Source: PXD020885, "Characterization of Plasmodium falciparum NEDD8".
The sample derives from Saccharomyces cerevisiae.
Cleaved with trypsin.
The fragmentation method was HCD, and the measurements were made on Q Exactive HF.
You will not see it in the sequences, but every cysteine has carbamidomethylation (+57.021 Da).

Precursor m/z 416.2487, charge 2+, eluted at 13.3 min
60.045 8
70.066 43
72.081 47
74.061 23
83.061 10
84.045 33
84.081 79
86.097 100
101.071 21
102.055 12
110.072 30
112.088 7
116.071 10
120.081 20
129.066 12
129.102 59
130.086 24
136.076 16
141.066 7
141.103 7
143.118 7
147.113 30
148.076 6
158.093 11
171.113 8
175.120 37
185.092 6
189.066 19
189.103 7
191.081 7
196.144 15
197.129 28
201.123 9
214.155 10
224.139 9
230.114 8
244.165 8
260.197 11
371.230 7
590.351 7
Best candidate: QLTTQLK
How sure: strong, 95%
Modifications: none
Theoretical neutral mass: 830.4862 Da
Precursor error: -4.0 ppm
Share of listed intensity explained: 50%
Backbone bonds with an ion: 3 of 6
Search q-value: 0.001
From protein: Protein GCN20 (GCN20, P43535)
Location: 76-82
Protein's organism: Saccharomyces cerevisiae
Precursor neutral mass: 830.483 Da
Order taken from the database: Q1-L2, T3-Q5
Peak identities: 147.11 (y1), 260.20 (y2), 590.35 (y5), 129.10 (y1-H2O), 130.09 (y1-NH3), 371.23 (y3-NH3), 224.14 (b2-H2O), 101.07 (a1), 214.16 (a2), 74.06 (imm T), 84.05 (imm Q-NH3), 84.08 (imm K-NH3), 86.10 (imm L/I)